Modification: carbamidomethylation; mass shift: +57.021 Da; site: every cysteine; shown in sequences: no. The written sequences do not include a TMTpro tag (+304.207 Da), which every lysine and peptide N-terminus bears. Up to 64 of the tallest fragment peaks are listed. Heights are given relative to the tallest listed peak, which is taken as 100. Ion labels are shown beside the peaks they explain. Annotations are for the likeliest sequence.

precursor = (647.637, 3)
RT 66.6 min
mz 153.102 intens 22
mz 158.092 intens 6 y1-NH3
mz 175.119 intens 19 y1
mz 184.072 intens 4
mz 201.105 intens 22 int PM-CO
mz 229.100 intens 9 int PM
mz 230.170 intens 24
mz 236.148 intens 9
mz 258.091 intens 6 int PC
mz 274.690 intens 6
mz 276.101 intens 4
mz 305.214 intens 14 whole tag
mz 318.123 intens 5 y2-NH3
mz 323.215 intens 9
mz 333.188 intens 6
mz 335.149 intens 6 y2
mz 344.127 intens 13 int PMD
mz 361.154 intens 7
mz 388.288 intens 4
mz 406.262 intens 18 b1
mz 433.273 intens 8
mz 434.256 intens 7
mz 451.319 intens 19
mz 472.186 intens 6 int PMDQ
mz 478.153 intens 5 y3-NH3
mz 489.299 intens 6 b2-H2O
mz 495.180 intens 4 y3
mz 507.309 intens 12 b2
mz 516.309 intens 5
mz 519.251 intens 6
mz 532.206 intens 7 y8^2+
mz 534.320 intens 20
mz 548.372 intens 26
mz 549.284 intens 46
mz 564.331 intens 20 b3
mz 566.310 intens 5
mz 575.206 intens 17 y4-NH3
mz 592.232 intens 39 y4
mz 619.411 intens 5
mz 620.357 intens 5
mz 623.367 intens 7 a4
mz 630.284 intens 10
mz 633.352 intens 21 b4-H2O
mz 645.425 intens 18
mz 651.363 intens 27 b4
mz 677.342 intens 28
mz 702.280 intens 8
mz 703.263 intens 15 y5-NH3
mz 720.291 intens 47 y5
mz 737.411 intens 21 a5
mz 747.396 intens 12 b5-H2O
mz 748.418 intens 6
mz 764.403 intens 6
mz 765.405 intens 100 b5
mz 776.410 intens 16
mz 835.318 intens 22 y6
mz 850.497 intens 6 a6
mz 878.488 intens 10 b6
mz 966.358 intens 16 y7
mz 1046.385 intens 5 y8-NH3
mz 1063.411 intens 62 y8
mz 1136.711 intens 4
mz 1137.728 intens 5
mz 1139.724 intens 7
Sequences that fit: {"TTGSNIPMDQPCCR": 0.99}
Calculated mass: 1939.8875 Da | Matched intensity: 63% | Cleavages seen: 13 of 13 | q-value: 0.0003 | Protein's organism: Homo sapiens | Residues the ladder does not order: none

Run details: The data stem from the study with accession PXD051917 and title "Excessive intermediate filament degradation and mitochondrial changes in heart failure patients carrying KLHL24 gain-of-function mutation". The sample under study is from Homo sapiens. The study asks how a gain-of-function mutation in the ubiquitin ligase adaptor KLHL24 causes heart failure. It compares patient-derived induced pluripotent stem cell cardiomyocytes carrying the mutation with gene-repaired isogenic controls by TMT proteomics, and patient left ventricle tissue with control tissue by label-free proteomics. Proteins were digested with trypsin. The instrument in this experiment was Orbitrap Exploris 480; ions were fragmented by HCD.